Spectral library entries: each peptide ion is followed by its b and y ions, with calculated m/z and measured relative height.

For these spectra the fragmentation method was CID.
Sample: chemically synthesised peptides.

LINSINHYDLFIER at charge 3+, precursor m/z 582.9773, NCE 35
175.119	1	y1
209.126	1	y3++
227.175	8	b2
282.661	1	y4++
304.162	1	y2
339.203	1	y5++
341.218	2	b3
417.246	5	y3
428.250	1	b4
478.248	1	y7++
478.253	1	b8++
535.767	3	b9++
541.334	1	b5
546.777	1	y8++
564.314	6	y4
592.309	1	b10++
603.799	7	y9++
655.377	1	b6
660.341	3	y10++
665.843	2	b11++
677.398	2	y5
703.857	9	y11++
722.385	1	b12++
760.878	100	y12++
792.425	1	y6
792.436	1	b7
817.420	5	y13++
955.488	1	y7
955.500	1	b8
1070.526	1	b9
1092.547	1	y8
1183.611	1	b10
1330.679	1	b11

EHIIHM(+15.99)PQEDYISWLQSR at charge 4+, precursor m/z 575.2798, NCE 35
175.119	2	y1
195.608	1	y3++
210.783	1	b5+++
247.142	1	b4++
252.150	6	y4++
262.151	8	y2
267.109	1	b2
292.146	4	b7+++
345.190	15	y5++
377.847	1	b9+++
380.193	5	b3
388.706	41	y6++
389.189	41	b6++
390.210	64	y3
416.189	2	b10+++
445.248	10	y7++
470.543	9	b11+++
493.277	3	b4
501.745	7	b8++
503.294	100	y4
508.238	19	b12+++
526.780	7	y8++
537.249	38	b13+++
566.266	58	b9++
584.293	1	y9++
599.275	14	b14+++
623.780	7	b10++
630.336	6	b5
636.970	62	b15+++
678.003	4	y16+++
679.656	6	b16+++
689.373	22	y5
705.311	91	b11++
708.667	8	b17+++
712.844	2	y11++
723.690	5	y17+++
761.853	84	b12++
776.405	49	y6
777.371	22	b6
805.369	35	b13++
834.888	2	y13++
874.424	1	b7
889.489	20	y7
898.409	35	b14++
903.417	1	y14++
954.951	2	b15++
1002.483	1	b8
1052.552	1	y8
1246.552	1	b10

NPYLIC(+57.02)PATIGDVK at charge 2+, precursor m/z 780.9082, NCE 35
246.181	3	y2
352.203	1	y7++
361.208	1	y3
375.166	18	b3
418.230	7	y4
480.745	1	y9++
488.250	32	b4
531.314	4	y5
537.287	4	y10++
593.829	1	y11++
601.334	31	b5
632.361	4	y6
675.360	21	y12++
703.398	2	y7
723.887	19	y13++
761.365	24	b6
800.451	56	y8
858.418	1	b7
929.455	3	b8
960.482	100	y9
1030.503	3	b9
1073.566	69	y10
1143.587	6	b10
1186.650	29	y11
1200.608	1	b11
1315.635	5	b12
1349.713	5	y12
1414.703	3	b13

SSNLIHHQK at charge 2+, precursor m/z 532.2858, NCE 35
175.071	7	b2
275.148	2	y4++
275.171	2	y2
289.114	1	b3
331.690	2	y5++
388.232	2	y6++
395.204	1	b7++
402.198	38	b4
412.230	2	y3
445.254	78	y7++
459.233	1	b8++
488.770	14	y8++
515.282	24	b5
549.289	3	y4
652.341	2	b6
662.373	100	y5
775.457	1	y6
789.400	5	b7
889.500	23	y7
917.459	16	b8
976.532	1	y8

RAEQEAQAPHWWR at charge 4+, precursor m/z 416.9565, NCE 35
175.119	4	y1
179.098	1	b3++
181.103	1	y2++
228.146	16	b2
243.127	13	b4++
261.135	1	y5+++
274.142	1	y3++
284.814	2	y6+++
307.648	26	b5++
327.500	3	y7+++
342.672	4	y4++
343.167	26	b6++
351.179	12	y8+++
357.188	21	b3
361.198	4	y2
373.516	2	b10+++
391.198	11	y5++
394.193	2	y9+++
407.196	3	b7++
426.717	21	y6++
435.543	1	b11+++
436.879	8	y10+++
442.715	1	b8++
479.893	5	y11+++
485.247	16	b4
490.746	79	y7++
491.241	79	b9++
497.569	1	b12+++
503.573	3	y12+++
526.265	100	y8++
547.278	1	y3
559.771	3	b10++
590.786	61	y9++
614.289	13	b5
654.815	2	y10++
684.336	1	y4
685.326	1	b6
719.337	1	y11++
754.855	1	y12++
781.389	1	y5
852.426	1	y6

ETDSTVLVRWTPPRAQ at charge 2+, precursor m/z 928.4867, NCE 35
346.124	1	b3
374.215	1	y3
433.157	1	b4
471.267	2	y4
501.267	1	b9++
506.278	1	y8++
534.204	1	b5
555.812	1	y9++
568.320	14	y5
594.306	1	b10++
612.354	1	y10++
633.273	2	b6
644.830	1	b11++
661.888	2	y11++
669.368	6	y6
693.357	1	b12++
712.412	2	y12++
755.928	100	y13++
813.442	4	y14++
819.934	11	b14++
855.447	29	y7
855.452	29	b15++
863.965	31	y15++
1001.526	5	b9
1011.548	1	y8
1110.617	1	y9
1187.605	2	b10
1223.701	1	y10
1288.653	13	b11
1322.769	1	y11
1385.706	1	b12
1423.817	1	y12
1482.759	1	b13
1510.849	1	y13
1709.897	1	b15

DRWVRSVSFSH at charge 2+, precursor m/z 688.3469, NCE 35
243.109	2	y2
272.135	2	b2
332.158	1	y6++
357.196	5	b5++
390.177	1	y3
400.712	1	b6++
410.209	1	y7++
450.246	1	b7++
458.215	1	b3
477.209	2	y4
493.762	1	b8++
557.283	3	b4
567.296	3	b9++
576.278	5	y5
610.812	15	b10++
630.833	100	y10++
663.310	6	y6
713.384	3	b5
800.416	1	b6
819.411	2	y7
899.485	1	b7
918.479	2	y8
986.517	1	b8
1104.558	5	y9
1133.585	1	b9
1220.617	2	b10